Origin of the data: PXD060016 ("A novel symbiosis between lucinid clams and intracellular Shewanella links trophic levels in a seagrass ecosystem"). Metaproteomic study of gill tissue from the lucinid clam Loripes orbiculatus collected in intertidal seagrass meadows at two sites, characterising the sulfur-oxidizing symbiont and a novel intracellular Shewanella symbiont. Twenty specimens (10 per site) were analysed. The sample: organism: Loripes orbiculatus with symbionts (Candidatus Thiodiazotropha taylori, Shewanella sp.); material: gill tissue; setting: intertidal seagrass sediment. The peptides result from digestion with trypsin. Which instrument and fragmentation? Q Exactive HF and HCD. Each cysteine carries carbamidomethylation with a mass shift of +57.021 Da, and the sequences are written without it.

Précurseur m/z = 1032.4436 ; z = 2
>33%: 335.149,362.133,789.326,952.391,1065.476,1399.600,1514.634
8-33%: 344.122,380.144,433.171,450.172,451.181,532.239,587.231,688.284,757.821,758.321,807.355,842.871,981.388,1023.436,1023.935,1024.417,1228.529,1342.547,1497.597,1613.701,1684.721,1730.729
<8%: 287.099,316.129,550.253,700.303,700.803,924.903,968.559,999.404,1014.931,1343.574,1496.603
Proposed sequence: GYLESGDMVLM[Oxidation]TKGDAMET, 80%; or something else, 20%
Measured neutral mass: 2062.873 Da
Fragment ions: y3-H2O at 362.133, y3 at 380.144, y4-H2O at 433.171, y4 at 451.181, b5-H2O at 532.239, y14^2 at 757.821, y14^2+i at 758.321, b15^2 at 807.355, b16^2 at 842.871, b9 at 952.391, y9-H2O at 981.388, y9 at 999.404, precursor-H2O^2 at 1023.436, precursor-NH3^2 at 1023.935, b10 at 1065.476, y14-NH3 at 1497.597, y14 at 1514.634, b15 at 1613.701, b16 at 1684.721